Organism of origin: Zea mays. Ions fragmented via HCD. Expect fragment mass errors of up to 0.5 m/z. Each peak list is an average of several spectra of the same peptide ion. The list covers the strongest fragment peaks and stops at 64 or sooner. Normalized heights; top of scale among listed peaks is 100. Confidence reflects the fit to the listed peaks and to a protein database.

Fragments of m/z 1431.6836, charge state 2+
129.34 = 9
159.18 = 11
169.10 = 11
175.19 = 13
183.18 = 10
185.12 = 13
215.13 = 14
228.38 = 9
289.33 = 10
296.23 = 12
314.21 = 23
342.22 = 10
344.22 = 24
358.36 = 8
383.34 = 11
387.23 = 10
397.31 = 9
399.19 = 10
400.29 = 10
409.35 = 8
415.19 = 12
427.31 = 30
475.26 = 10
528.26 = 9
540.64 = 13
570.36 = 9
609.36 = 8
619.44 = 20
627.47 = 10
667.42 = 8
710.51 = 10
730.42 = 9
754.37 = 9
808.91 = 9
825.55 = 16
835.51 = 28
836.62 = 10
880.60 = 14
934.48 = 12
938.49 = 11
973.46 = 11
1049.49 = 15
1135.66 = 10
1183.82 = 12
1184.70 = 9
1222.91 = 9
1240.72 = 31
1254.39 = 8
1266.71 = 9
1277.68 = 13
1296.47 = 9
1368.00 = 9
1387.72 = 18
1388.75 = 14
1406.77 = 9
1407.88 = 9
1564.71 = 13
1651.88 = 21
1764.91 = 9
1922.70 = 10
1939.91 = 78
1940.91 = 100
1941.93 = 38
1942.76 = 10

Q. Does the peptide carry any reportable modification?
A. The answer is no.

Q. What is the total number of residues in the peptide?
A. It has 28 residues.

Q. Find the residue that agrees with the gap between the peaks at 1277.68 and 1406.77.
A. Between the peaks lies a gap of 129.09, matching glutamate (E), for which the residue mass is 129.04.

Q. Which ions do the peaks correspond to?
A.
| m/z | ion |
|---|---|
| 175.19 | y(1)+ |
| 289.33 | y(2)+ |
| 475.26 | y(4)+ |
| 619.44 | y(6)+ |
| 934.48 | y(9)+ |
| 1049.49 | y(10)+ |
| 1277.68 | y(12)+ |
| 1406.77 | y(13)+ |
| 1564.71 | y(15)+ |
| 1651.88 | y(16)+ |
| 1764.91 | y(17)+ |
| 1922.70 | y(19)+ |
| 314.21 | b(3)+ |
| 627.47 | b(6)+ |
| 400.29 | y(3)-H2O+ |
| 296.23 | b(3)-H2O+ |
| 609.36 | b(6)-H2O+ |
| 185.12 | a(2)+ |
| 383.34 | a(4)+ |
| 825.55 | a(8)+ |
| 1183.82 | a(12)+ |
| 730.42 | y(7)-H2O+ or y(14)-H2O++ |
| 835.51 | y(8)+ or b(8)-H2O+ |
| 1407.88 | y(13)+ M+1 |

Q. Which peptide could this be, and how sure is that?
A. LVTPSEIISGTLSSAENNDVSESGGENR, 99%

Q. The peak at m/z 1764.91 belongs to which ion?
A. m/z 1764.91: y(17)+, the last 17 residues (LSSAENNDVSESGGENR), charge 1+.

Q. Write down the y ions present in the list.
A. y1, y2, y4, y6, y9, y10, y12, y13, y15, y16, y17 and y19.

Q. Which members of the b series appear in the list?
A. b3 and b6.